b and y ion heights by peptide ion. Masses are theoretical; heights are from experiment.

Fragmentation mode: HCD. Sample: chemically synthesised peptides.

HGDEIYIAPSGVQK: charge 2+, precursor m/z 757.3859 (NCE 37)
147.113, 18 y1+
195.088, 58 b2+
275.171, 30 y2+
310.115, 46 b3+
374.240, 8 y3+
400.237, 2 y8++
414.698, 5 b7++
431.261, 20 y4+
439.157, 82 b4+
450.217, 3 b8++
518.293, 12 y5+
542.259, 1 b10++
552.241, 64 b5+
615.346, 100 y6+
620.304, 2 b12++
686.383, 48 y7+
715.305, 79 b6+
799.467, 11 y8+
828.389, 39 b7+
899.426, 48 b8+
962.531, 13 y9+
1075.615, 3 y10+
1083.510, 1 b10+
1140.532, 8 b11+
1204.657, 1 y11+
1239.600, 4 b12+
1319.684, 2 y12+
1367.659, 1 b13+
1376.706, 4 y13+

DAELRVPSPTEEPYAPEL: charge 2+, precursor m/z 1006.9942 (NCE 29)
132.102, 1 y1+
187.071, 2 b2+
261.145, 3 y2+
316.114, 3 b3+
358.197, 100 y3+
429.234, 14 y4+
533.780, 1 b10++
585.299, 8 b5+
598.301, 2 b11++
662.823, 5 b12++
684.367, 12 b6+
689.350, 12 y6+
711.349, 3 b13++
781.420, 2 b7+
792.881, 3 b14++
818.393, 1 y7+
828.399, 5 b15++
868.452, 9 b8+
876.926, 1 b16++
1066.553, 3 b10+
1145.536, 1 y10+
1195.595, 7 b11+
1324.638, 20 b12+
1329.621, 1 y12+
1584.754, 2 b14+
1655.791, 3 b15+

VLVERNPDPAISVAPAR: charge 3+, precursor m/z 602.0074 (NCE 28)
175.119, 18 y1+
213.160, 48 b2+
343.209, 18 y3+
414.246, 42 y4+
441.264, 27 y9++
462.251, 26 b8++
510.777, 13 b9++
513.314, 38 y5+
546.296, 16 b10++
600.346, 100 y6+
682.376, 19 y13++
713.430, 34 y7+
746.897, 20 y14++
796.431, 80 y15++
881.520, 33 y9+
923.495, 54 b8+
1091.584, 24 b10+

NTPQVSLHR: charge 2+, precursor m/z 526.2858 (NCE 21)
175.119, 2 y1+
216.098, 14 b2+
312.178, 1 y2+
370.214, 1 y6++
418.741, 100 y7++
425.262, 1 y3+
441.209, 1 b4+
469.264, 5 y8++
512.294, 5 y4+
540.278, 1 b5+
611.362, 3 y5+
627.310, 1 b6+
739.421, 1 y6+
836.474, 30 y7+
877.453, 1 b8+

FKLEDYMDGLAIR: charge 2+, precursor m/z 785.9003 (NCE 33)
175.119, 18 y1+
276.171, 55 b2+
288.203, 5 y2+
359.240, 8 y3+
389.255, 32 b3+
472.324, 2 y4+
518.297, 9 b4+
529.346, 71 y5+
633.324, 9 b5+
644.373, 19 y6+
648.319, 1 y11++
712.366, 27 y12++
775.413, 27 y7+
796.388, 3 b6+
927.428, 2 b7+
938.476, 50 y8+
1042.455, 3 b8+
1053.503, 49 y9+
1182.546, 65 y10+
1212.561, 1 b10+
1283.598, 2 b11+
1295.630, 100 y11+
1396.682, 1 b12+
1423.725, 1 y12+

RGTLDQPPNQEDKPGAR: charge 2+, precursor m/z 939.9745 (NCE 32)
175.119, 12 y1+
400.230, 11 y4+
528.325, 92 y5+
543.289, 100 b5+
643.352, 7 y6+
671.347, 18 b6+
1208.602, 14 y11+
1236.597, 10 b11+
1336.660, 31 y12+
1351.624, 62 b12+

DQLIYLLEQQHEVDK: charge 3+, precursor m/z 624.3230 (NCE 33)
147.113, 12 y1+
244.093, 100 b2+
262.140, 13 y2+
357.177, 33 b3+
361.208, 7 y3+
442.217, 1 y7++
470.261, 3 b4+
490.251, 7 y4+
506.738, 6 y8++
563.280, 27 y9++
619.822, 21 y10++
627.310, 14 y5+
633.324, 1 b5+
701.354, 45 y11++
755.368, 6 y6+
757.896, 20 y12++
805.415, 1 b13++
814.438, 13 y13++
883.427, 11 y7+
1012.469, 22 y8+
1125.553, 24 y9+
1238.638, 8 y10+
1401.701, 6 y11+

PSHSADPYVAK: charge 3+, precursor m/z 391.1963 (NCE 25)
147.113, 14 y1+
159.113, 1 y3++
161.579, 2 b3++
185.092, 1 b2+
205.095, 12 b4++
218.150, 18 y2+
240.614, 13 b5++
289.171, 54 y5++
298.127, 100 b6++
317.218, 23 y3+
322.151, 6 b3+
346.654, 8 b7++
346.684, 2 y6++
409.183, 7 b4+
428.185, 7 b8++
477.719, 2 b9++
480.220, 5 b5+
480.282, 20 y4+
494.248, 1 y9++
537.764, 8 y10++
577.334, 60 y5+
595.247, 27 b6+
692.361, 11 y6+
763.398, 2 y7+
850.430, 2 y8+
855.363, 9 b8+

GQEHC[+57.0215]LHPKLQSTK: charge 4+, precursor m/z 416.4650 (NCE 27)
147.113, 10 y1+
186.087, 28 b2+
232.129, 1 y4++
248.160, 4 y2+
288.671, 1 y5++
313.519, 3 y8+++
315.130, 2 b3+
335.193, 14 y3+
351.213, 2 y9+++
352.719, 3 y6++
401.245, 100 y7++
404.557, 9 y10+++
431.685, 11 b7++
450.243, 53 y11+++
452.189, 2 b4+
463.251, 5 y4+
469.775, 12 y8++
472.566, 2 b12+++
493.258, 39 y12+++
506.249, 3 b13+++
526.317, 3 y9++
544.259, 4 b9++
576.335, 19 y5+
600.801, 2 b10++
606.332, 30 y10++
612.219, 2 b5+
664.830, 2 b11++
674.861, 3 y11++
704.430, 8 y6+
725.304, 5 b6+
801.483, 14 y7+
862.362, 1 b7+
938.542, 1 y8+

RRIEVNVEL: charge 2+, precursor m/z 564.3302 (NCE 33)
132.102, 8 y1+
261.145, 4 y2+
278.172, 17 b4++
313.210, 4 b2+
327.706, 3 b5++
360.213, 1 y3+
384.727, 60 b6++
426.294, 2 b3+
434.262, 30 b7++
498.783, 100 b8++
555.336, 12 b4+
573.324, 1 y5+
654.405, 2 b5+
768.448, 12 b6+
867.516, 5 b7+
971.552, 1 y8+
996.559, 4 b8+

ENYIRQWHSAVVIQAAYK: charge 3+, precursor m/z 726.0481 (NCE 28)
147.113, 39 y1+
244.093, 22 b2+
310.176, 49 y2+
381.213, 19 y3+
407.156, 10 b3+
452.250, 18 y4+
495.743, 4 b7++
564.273, 96 b8++
580.309, 27 y5+
593.833, 23 y11++
607.789, 87 b9++
643.307, 73 b10++
676.341, 4 b5+
692.841, 100 b11++
742.376, 91 b12++
792.461, 72 y7+
798.918, 35 b13++
804.400, 19 b6+
828.952, 17 y14++
862.947, 51 b14++
885.494, 22 y15++
891.530, 54 y8+
898.466, 49 b15++
933.984, 40 b16++
962.567, 47 y9+
967.026, 23 y16++
990.479, 46 b7+
1015.516, 5 b17++
1049.599, 95 y10+
1127.538, 7 b8+
1186.658, 4 y11+

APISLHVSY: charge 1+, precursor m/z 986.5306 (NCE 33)
169.097, 34 b2+
182.081, 13 y1+
282.181, 7 b3+
369.213, 30 b4+
482.297, 13 b5+
505.241, 43 y4+
618.325, 16 y5+
619.356, 100 b6+
705.357, 8 y6+
718.425, 51 b7+
805.457, 11 b8+

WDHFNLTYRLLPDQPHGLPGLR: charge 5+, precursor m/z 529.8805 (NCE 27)
175.119, 9 y1+
221.642, 15 y4++
288.203, 2 y2+
345.224, 10 y3+
350.646, 6 b5++
375.224, 12 y7++
396.216, 23 y11+++
407.188, 3 b6++
411.865, 3 b9+++
423.751, 24 y8++
439.172, 8 b3+
442.277, 42 y4+
487.254, 4 b11+++
487.780, 15 y9++
545.294, 9 y10++
555.361, 4 y5+
577.993, 46 y15+++
593.820, 64 y11++
611.676, 100 y16+++
617.294, 6 b9++
649.371, 41 y17+++
650.362, 9 y12++
673.836, 14 b10++
687.385, 31 y18+++
697.678, 5 b17+++
700.284, 12 b5+
730.378, 17 b11++
735.373, 4 b18+++
736.408, 22 y19+++
749.442, 8 y7+
836.418, 3 b13++
846.494, 8 y8+